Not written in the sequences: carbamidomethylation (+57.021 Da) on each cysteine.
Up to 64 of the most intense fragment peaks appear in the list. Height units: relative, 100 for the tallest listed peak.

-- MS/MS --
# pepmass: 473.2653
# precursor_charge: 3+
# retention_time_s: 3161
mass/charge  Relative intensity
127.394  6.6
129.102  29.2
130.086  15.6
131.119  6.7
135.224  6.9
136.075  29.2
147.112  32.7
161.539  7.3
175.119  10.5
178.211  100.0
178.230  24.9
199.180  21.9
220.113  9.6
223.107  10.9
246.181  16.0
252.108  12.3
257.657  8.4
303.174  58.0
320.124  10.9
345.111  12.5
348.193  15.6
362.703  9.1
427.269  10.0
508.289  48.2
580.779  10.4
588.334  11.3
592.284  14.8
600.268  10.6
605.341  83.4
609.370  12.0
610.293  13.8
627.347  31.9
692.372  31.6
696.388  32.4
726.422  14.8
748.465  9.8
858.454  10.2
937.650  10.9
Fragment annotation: 175.119 [y1 +R], 508.289 [y4 +GLY], 605.341 [y5 +P], 303.174 [y5^2], 692.372 [y6 +S], 588.334 [y11^2], 427.269 [b3 +K[GG]AI], 627.347 [b5 +EA], 726.422 [b6 +V], 136.075 [Imm-Y]
Top candidate: K[GG]AIEAVSPGLYR
P(correct): 0.99
Mods: a diglycine remnant of ubiquitin on K1
Elemental formula: C63H104N18O19
Calculated monoisotopic mass: 1416.7725 Da
Precursor mass error: +1.1 ppm
Matched intensity: 41%
Protein match: Copper-transporting ATPase 1 (ATP7A, Q04656)
Protein positions: 333-344
Neutral mass: 1416.774 Da

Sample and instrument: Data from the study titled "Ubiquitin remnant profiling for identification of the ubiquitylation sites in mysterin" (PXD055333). Origin (species): Homo sapiens. Sample details: strain: HEK293T; material: cells; genotype: mysterin RING finger and ATPase mutant (H4014N/K2426A/K2775A) overexpression; extract: K-ε-GG ubiquitin remnant peptide enrichment. The proteins were cleaved with trypsin. Run on Orbitrap Fusion Lumos, fragmented with HCD.